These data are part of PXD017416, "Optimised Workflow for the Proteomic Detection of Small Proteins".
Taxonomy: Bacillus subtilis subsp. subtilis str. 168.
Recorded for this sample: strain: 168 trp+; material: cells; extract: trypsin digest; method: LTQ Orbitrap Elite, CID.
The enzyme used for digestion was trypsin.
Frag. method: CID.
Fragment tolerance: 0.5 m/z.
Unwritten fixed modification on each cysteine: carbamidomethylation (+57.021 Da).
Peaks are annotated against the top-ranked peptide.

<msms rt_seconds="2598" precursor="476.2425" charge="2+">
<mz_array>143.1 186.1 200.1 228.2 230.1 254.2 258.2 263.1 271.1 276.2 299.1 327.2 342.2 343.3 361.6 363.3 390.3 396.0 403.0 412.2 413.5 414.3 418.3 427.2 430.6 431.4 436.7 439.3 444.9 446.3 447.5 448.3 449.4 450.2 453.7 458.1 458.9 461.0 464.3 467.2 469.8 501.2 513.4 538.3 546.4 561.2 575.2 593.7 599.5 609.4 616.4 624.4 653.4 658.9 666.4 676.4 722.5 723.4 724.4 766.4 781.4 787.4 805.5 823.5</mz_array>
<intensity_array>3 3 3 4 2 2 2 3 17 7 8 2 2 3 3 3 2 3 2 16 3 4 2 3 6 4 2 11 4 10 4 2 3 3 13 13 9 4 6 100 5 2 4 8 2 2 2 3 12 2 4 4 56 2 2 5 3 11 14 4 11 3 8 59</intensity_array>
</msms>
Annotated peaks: 467.2: prec-18^2+ | 823.5: y7 | 653.4: y5 | 271.1: a4 | 412.2: y7^2+ | 439.3: y3 | 538.3: y4 | 299.1: b4 | 276.2: y2 | 676.4: b7 | 766.4: y6 | 414.3: b5 | 513.4: b6 | 787.4: b8-18 | 186.1: b3 | 258.2: y2-18
Ranking:
1) GAGLDVYEK	99%
Chemical formula: C42H66N10O15 | Intensity explained: 59% | Backbone bonds with an ion: 6 of 8 | Residues the ladder does not order: G1-A2, E8-K9